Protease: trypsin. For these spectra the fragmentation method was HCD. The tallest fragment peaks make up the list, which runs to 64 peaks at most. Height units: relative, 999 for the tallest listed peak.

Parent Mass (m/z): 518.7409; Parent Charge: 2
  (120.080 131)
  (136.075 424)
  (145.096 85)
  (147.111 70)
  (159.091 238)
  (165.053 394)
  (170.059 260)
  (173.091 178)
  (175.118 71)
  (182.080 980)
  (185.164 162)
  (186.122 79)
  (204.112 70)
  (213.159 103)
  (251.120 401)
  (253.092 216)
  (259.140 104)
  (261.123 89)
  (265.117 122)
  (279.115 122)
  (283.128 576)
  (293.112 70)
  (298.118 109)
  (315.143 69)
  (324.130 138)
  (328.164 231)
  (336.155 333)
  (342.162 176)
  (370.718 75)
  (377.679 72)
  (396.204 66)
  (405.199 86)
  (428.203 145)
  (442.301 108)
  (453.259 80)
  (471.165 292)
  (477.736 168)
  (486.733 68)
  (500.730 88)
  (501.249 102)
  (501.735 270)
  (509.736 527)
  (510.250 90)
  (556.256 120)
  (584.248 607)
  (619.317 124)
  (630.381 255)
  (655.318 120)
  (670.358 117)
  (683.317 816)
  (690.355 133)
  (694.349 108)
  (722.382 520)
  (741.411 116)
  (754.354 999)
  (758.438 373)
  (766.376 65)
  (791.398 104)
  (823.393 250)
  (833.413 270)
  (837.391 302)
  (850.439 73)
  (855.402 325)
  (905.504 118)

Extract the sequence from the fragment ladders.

The 2+ precursor ion, m/z 518.7409, has neutral mass 1035.467 Da.

Here is the b series, read from the N-terminus and starting from a proton (1.007):
b2 253.092: +252.085 = tentatively D + H, order unknown
b3 324.130: +71.038 = A
b4 471.165: +147.035 = M(+15.99)
b5 584.248: +113.083 = L/I
b6 683.317: +99.069 = V
b7 754.354: +71.037 = A
b8 855.402: +101.048 = T
From: last b ion; to: whole peptide (MH+ - H2O); difference: 163.06 = Y

These steps get as far as [gap 252.085]AM[+15.9949]LVATY, leaving the gaps open. L = Leu or Ile.

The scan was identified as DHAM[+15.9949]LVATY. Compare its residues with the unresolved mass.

252.085 = DH (calculated 252.086)
The whole peptide comes to 1035.470 Da, against 1035.467 measured.

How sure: firm
Assigned peaks: 182.080 (y1 +Y) | 283.128 (y2 +T) | 253.092 (b2 +DH) | 324.130 (b3 +A) | 471.165 (b4 +M[+15.9949]) | 584.248 (b5 +L) | 683.317 (b6 +V) | 342.162 (b6^2+) | 754.354 (b7 +A) | 377.679 (b7^2+) | 855.402 (b8 +T) | 428.203 (b8^2+) | 265.117 (y2-H2O) | 336.155 (y3-H2O) | 766.376 (y7-H2O) | 619.317 (b6-CH4SO) | 690.355 (b7-CH4SO) | 791.398 (b8-CH4SO) | 837.391 (b8-H2O) | 556.256 (a5) | 655.318 (a6) | 509.736 (p-H2O^2+) | 145.096 (internal AT-CO) | 173.091 (internal AT) | 185.164 (internal LV-CO) | 213.159 (internal LV) | 136.075 (Imm-Y)